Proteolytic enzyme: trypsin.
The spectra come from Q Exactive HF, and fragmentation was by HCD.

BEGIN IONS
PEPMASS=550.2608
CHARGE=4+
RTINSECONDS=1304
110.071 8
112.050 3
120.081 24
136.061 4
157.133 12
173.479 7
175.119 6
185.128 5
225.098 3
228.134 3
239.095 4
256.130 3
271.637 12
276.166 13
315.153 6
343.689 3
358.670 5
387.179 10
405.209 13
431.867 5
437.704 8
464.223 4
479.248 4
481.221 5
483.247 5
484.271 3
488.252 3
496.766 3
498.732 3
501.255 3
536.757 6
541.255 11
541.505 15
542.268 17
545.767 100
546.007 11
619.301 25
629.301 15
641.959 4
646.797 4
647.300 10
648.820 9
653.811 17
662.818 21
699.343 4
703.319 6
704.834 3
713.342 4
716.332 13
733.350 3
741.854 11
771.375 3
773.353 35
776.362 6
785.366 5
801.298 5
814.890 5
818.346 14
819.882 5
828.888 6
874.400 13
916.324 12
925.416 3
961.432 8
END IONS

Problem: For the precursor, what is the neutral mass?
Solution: Subtract 1.00728 from the m/z and multiply the result by 4: 2197.014 Da.

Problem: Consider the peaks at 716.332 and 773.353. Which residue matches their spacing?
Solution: gap=57.021; residue=glycine (G); residue mass=57.021

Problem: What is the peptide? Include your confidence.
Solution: RPRFETTSDFSTGSSHETR - 99%

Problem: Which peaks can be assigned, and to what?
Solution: 110.071 H immonium, 120.081 F immonium, 175.119 y1, 225.098 internal SH, 271.637 y4++, 276.166 y2, 315.153 y5++, 343.689 b5++, 358.670 y6++, 387.179 y7++, 405.209 y3, 437.704 y8++, 479.248 b8-H2O++, 481.221 y9++, 488.252 b8++, 536.757 b9-H2O++, 542.268 y4, 545.767 b9++, 546.007 p-NH3++++, 619.301 b10++, 629.301 y5, 653.811 b11-H2O++, 662.818 b11++, 704.834 b12-NH3++, 713.342 b12++, 716.332 y6, 741.854 b13++, 773.353 y7, 776.362 b14-H2O++, 785.366 b14++, 819.882 b15-H2O++, 828.888 b15++, 874.400 y8, 961.432 y9